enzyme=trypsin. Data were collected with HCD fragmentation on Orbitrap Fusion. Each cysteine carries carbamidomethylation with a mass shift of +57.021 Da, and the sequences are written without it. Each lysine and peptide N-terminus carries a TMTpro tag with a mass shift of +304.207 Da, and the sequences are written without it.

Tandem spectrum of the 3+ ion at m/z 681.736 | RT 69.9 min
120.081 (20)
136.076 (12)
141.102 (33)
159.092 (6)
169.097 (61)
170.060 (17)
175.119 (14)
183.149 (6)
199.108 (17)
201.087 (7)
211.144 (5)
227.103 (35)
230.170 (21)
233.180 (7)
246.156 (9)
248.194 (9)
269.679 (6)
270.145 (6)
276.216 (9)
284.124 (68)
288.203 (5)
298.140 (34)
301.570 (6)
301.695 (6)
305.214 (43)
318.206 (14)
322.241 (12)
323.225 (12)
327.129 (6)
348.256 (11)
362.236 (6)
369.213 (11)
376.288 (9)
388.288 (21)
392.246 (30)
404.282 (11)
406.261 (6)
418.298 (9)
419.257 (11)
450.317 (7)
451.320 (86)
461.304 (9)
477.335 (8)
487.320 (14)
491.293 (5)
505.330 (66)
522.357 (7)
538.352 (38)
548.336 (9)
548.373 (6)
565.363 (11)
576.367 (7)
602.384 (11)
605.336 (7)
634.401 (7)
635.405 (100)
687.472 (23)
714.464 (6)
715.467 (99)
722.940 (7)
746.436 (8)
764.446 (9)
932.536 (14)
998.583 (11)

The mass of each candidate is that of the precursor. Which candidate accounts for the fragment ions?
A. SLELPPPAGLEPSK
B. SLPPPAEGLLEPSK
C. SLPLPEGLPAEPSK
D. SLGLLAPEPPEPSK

Answer C: SLPLPEGLPAEPSK. b and y ions matched in the spectrum: 8 for A, 9 for B, 12 for C and 8 for D.

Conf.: 99%
Fragment annotation: internal PA-CO = 141.10 | internal PA = 169.10 | internal LP-CO = 183.15 | internal PE-CO = 199.11 | internal AE = 201.09 | internal LP = 211.14 | internal PE = 227.10 | y2²⁺ = 269.68 | internal PEG = 284.12 | internal PAE = 298.14 | whole tag = 305.21 | y3²⁺ = 318.21 | b1 = 392.25 | y1 = 451.32 | a2 = 477.34 | b2-H2O = 487.32 | b2 = 505.33 | y2 = 538.35 | b3 = 602.38 | y3 = 635.41 | a4 = 687.47 | b4 = 715.47 | y4-H2O = 746.44 | y4 = 764.45 | y6 = 932.54 | b7 = 998.58